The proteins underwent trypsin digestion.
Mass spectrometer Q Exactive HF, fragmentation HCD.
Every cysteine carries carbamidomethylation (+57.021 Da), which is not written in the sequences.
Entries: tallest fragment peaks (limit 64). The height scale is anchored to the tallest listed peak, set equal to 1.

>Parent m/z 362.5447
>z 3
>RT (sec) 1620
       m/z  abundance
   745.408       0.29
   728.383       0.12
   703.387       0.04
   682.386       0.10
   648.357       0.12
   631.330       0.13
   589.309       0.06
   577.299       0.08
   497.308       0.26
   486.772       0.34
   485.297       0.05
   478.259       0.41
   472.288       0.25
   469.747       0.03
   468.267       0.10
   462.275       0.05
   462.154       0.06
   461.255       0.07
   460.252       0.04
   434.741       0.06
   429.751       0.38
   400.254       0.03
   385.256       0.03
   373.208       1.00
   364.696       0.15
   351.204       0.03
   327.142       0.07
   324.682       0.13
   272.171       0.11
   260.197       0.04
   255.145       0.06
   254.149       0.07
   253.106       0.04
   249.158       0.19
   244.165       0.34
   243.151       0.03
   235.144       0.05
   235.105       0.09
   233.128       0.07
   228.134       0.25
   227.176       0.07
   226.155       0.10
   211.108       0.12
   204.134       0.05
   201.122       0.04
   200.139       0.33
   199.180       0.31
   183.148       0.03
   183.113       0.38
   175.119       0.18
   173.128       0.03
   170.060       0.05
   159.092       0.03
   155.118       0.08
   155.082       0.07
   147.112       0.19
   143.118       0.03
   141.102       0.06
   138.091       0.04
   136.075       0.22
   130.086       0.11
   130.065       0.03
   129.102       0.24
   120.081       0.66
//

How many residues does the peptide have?
Peptide length = 9 residues.

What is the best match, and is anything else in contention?
LNLPYGRPR
Posterior probability: 0.99

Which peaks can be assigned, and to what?
- y1, 175.119
- y2, 272.171
- y4, 485.297
- y4++, 243.151
- y5, 648.357
- y5++, 324.682
- y6, 745.408
- y6++, 373.208
- y7++, 429.751
- y8++, 486.772
- b2, 228.134
- y2-NH3, 255.145
- y4-NH3, 468.267
- y5-NH3, 631.330
- y6-NH3, 728.383
- y6-NH3++, 364.696
- y8-NH3++, 478.259
- b2-NH3, 211.108
- a2, 200.139
- imm(Y), 136.075

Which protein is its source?
Ectonucleotide pyrophosphatase/phosphodiesterase family member 3 (ENPP3, K7GMV8), residues 605 to 613; the same sequence is also encoded elsewhere (other genes: 15).